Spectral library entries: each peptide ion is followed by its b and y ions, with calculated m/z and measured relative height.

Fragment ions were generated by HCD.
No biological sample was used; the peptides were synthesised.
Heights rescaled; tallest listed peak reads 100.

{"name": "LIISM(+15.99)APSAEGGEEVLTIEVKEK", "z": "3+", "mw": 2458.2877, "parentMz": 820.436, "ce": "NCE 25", "productMz": [147.113, 227.175, 276.155, 340.259, 404.250, 427.292, 503.319, 574.327, 632.361, 645.364, 687.380, 715.891, 780.412, 846.493, 859.446, 900.486, 907.973, 943.491, 959.577, 1017.009, 1029.529, 1060.525, 1117.067], "y": [3, 55, 3, 10, 5, 5, 3, 4, 8, 18, 3, 5, 4, 11, 8, 4, 100, 41, 8, 16, 6, 62, 44], "ion": ["y1", "b2", "y2", "b3", "y3", "b4", "y4", "b5", "y5", "b6", "y12++", "y13++", "y14++", "y7", "y16++", "b9", "y17++", "y18++", "y8", "y19++", "b10", "y20++", "y21++"]}

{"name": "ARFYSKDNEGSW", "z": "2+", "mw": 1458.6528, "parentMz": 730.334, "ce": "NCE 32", "productMz": [205.097, 228.146, 292.129, 349.151, 538.277, 556.262, 584.773, 625.309, 628.289, 753.404, 868.431, 982.474, 1111.517, 1168.538, 1255.570], "y": [100, 28, 60, 21, 86, 38, 42, 86, 61, 53, 91, 34, 23, 45, 24], "ion": ["y1", "b2", "y2", "y3", "b4", "b9++", "b10++", "b5", "b11++", "b6", "b7", "b8", "b9", "b10", "b11"]}

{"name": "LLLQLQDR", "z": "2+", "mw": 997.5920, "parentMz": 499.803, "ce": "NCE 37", "productMz": [175.119, 227.175, 290.146, 330.177, 340.259, 386.719, 418.204, 468.318, 531.289, 659.347, 772.431, 885.515], "y": [36, 45, 7, 1, 2, 1, 17, 1, 52, 53, 100, 16], "ion": ["y1", "b2", "y2", "y5++", "b3", "y6++", "y3", "b4", "y4", "y5", "y6", "y7"]}

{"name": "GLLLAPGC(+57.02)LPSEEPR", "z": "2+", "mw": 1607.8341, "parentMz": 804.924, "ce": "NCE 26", "productMz": [171.113, 175.119, 272.172, 284.197, 397.281, 401.214, 468.318, 565.371, 571.269, 606.788, 714.342, 827.426, 895.507, 987.456, 1044.478, 1141.531, 1212.568, 1325.652], "y": [3, 1, 5, 23, 10, 1, 13, 1, 26, 11, 12, 3, 1, 2, 4, 100, 17, 3], "ion": ["b2", "y1", "y2", "b3", "b4", "y3", "b5", "b6", "y10++", "y11++", "y6", "y7", "b9", "y8", "y9", "y10", "y11", "y12"]}

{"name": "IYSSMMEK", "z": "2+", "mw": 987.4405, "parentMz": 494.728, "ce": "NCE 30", "productMz": [147.113, 276.155, 277.155, 364.187, 407.196, 538.236, 625.268, 712.300, 713.300, 875.364], "y": [10, 10, 13, 1, 11, 6, 9, 100, 27, 49], "ion": ["y1", "y2", "b2", "b3", "y3", "y4", "y5", "y6", "b6", "y7"]}

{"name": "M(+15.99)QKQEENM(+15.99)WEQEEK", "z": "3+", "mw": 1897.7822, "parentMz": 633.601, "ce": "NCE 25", "productMz": [147.113, 276.101, 276.155, 331.152, 331.653, 395.674, 404.196, 405.198, 424.693, 452.695, 498.211, 526.213, 532.255, 533.257, 555.232, 619.252, 619.753, 661.297, 662.299, 683.774, 684.275, 747.803, 748.304, 790.340, 812.351, 848.378, 876.381, 876.846, 904.383, 995.414, 1051.418, 1109.457], "y": [25, 16, 22, 2, 1, 18, 5, 14, 14, 30, 25, 61, 7, 35, 21, 16, 12, 13, 76, 12, 8, 4, 8, 20, 41, 100, 5, 9, 14, 19, 13, 10], "ion": ["y1", "b2", "y2", "b5++", "y5++", "b6++", "b3", "y3", "y6++", "b7++", "y7++", "b8++", "b4", "y4", "y8++", "b9++", "y9++", "b5", "y5", "b10++", "y10++", "b11++", "y11++", "b6", "y12++", "y6", "y13++", "b13++", "b7", "y7", "b8", "y8"]}

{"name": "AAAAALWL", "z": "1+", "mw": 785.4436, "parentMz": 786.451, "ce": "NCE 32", "productMz": [143.081, 214.119, 285.156, 318.181, 356.193, 469.277, 655.356], "y": [11, 47, 100, 25, 79, 25, 10], "ion": ["b2", "b3", "b4", "y2", "b5", "b6", "b7"]}

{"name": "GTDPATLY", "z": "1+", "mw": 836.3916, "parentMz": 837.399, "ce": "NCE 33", "productMz": [159.076, 182.081, 274.103, 295.165, 371.156, 396.213, 442.193, 543.241, 564.303, 656.325], "y": [16, 16, 32, 35, 52, 20, 43, 100, 91, 81], "ion": ["b2", "y1", "b3", "y2", "b4", "y3", "b5", "b6", "y5", "b7"]}

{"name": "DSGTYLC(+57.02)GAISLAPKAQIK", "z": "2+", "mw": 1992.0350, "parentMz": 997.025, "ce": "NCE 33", "productMz": [147.113, 203.066, 260.088, 260.197, 361.135, 388.255, 459.293, 524.199, 637.283, 678.887, 684.440, 755.477, 868.561, 955.594, 1068.678, 1139.715, 1196.736, 1356.767, 1469.851], "y": [13, 7, 7, 8, 27, 9, 18, 9, 10, 10, 100, 46, 10, 66, 26, 14, 34, 43, 19], "ion": ["y1", "b2", "b3", "y2", "b4", "y3", "y4", "b5", "b6", "y13++", "y6", "y7", "y8", "y9", "y10", "y11", "y12", "y13", "y14"]}